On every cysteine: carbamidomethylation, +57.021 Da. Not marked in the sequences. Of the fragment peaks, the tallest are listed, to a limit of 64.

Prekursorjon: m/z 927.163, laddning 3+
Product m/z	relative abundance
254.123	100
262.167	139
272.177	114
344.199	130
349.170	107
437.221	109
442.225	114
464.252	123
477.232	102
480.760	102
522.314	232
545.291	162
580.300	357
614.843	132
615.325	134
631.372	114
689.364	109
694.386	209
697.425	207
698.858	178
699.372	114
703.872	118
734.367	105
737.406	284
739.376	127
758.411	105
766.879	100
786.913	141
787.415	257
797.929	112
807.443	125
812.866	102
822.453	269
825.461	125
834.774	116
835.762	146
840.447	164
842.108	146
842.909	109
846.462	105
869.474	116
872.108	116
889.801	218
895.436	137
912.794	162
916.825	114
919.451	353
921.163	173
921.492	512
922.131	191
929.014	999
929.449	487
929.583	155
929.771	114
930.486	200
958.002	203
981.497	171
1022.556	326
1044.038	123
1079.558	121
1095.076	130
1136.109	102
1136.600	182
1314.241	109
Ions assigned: 344.199 [b3-H2O+], 477.232 [int TFLD], 522.314 [y4+], 580.300 [y10++], 694.386 [y6+], 822.453 [y7+], 840.447 [y22+++], 846.462 [b15++], 921.163 [precursor-H2O+++], 921.492 [precursor-NH3+++], 958.002 [y17++], 1079.558 [y19++], 1136.109 [y20++]
Top candidate: IFTFLDKETIDALIAEHQTAPHLR
Chance of being right: 90%
Elemental formula: C127H199N33O37; Monoisotopic mass: 2778.4705 Da; Matched intensity: 24%; Precursor neutral mass: 2778.467 Da

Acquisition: The sample comes from Flavobacterium sp. F52. Sample conditions: strain: DSM2064 (UW101); material: whole cells; medium: minimal A medium with xyloglucan. Enzymatic digestion was performed using trypsin. Instrument | Orbitrap Fusion.